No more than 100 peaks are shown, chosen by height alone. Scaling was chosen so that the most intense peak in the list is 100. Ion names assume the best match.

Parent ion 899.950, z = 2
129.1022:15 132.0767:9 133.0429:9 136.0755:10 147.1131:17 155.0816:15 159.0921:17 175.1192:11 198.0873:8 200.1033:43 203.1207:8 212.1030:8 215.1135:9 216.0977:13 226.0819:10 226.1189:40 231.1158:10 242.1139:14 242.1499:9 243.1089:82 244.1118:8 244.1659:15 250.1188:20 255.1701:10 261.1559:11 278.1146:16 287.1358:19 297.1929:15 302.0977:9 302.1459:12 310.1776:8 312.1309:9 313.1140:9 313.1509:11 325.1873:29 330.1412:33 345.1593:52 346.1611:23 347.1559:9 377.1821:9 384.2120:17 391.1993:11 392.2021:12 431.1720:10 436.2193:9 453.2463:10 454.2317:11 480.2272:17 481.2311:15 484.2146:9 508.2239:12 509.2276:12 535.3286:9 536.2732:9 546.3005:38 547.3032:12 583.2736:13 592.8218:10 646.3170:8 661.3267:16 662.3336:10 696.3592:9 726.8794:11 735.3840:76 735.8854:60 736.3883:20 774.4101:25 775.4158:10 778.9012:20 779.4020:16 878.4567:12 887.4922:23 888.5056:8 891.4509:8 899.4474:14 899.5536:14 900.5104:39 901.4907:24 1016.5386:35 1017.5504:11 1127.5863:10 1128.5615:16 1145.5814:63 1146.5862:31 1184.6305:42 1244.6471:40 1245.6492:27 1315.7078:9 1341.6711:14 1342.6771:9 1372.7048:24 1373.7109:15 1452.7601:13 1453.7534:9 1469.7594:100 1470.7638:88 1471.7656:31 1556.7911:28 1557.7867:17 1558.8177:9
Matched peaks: y1 +K = 147.1131, y2 +N = 261.1559, y4 +RE = 546.3005, y5 +D = 661.3267, y6 +L = 774.4101, y7 +I = 887.4922, y8 +E = 1016.5386, y9 +E = 1145.5814, y10 +V = 1244.6471, y12 +GA = 1372.7048, y13 +P = 1469.7594, y13(2+) = 735.3840, y14 +S = 1556.7911, y14(2+) = 778.9012, b2 +(+43.01)-AQ = 243.1089, b3 +S = 330.1412, b5 +PG = 484.2146, y1-H2O = 129.1022, y9-NH3 = 1128.5615, b2-NH3 = 226.0819, b3-H2O = 312.1309, b3-NH3 = 313.1140, a2 = 215.1135, a3 = 302.1459, int PG = 155.0816, int QS-H2O = 198.0873, int QS = 216.0977, int PGA = 226.1189, int SPG = 242.1139, int QSP = 313.1509, int PGAV = 325.1873, int PGAVE = 454.2317, int PGAVEE = 583.2736, b2 M+1 = 244.1118, y4 M+1 = 547.3032, y5 M+1 = 662.3336, y13(2+) M+1 = 735.8854, y13(2+) M+2 = 736.3883, y6 M+1 = 775.4158, y14(2+) M+1 = 779.4020, y8 M+1 = 1017.5504, y9 M+1 = 1146.5862, y10 M+1 = 1245.6492, y12 M+1 = 1373.7109, y13 M+1 = 1470.7638, y13 M+2 = 1471.7656, y14 M+1 = 1557.7867
Peptide call: (+43.01)-AQSPGAVEEILDRENK (confident)
PTMs: carbamylation on the N-terminus
Chemical formula: C74H123N23O29
Theoretical neutral mass: 1797.8857 Da
Bonds covered: 13 of 15
Observed mass: 1797.885 Da

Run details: organism=Homo sapiens. Recorded for this sample: clinical group: histologically normal; time: adult; material: monocytes; extract: basic reversed-phase peptide fractionation; method: basic reversed-phase fractionation, LTQ Orbitrap Elite; fraction: 25. Proteins were digested with trypsin. Fragmented using HCD.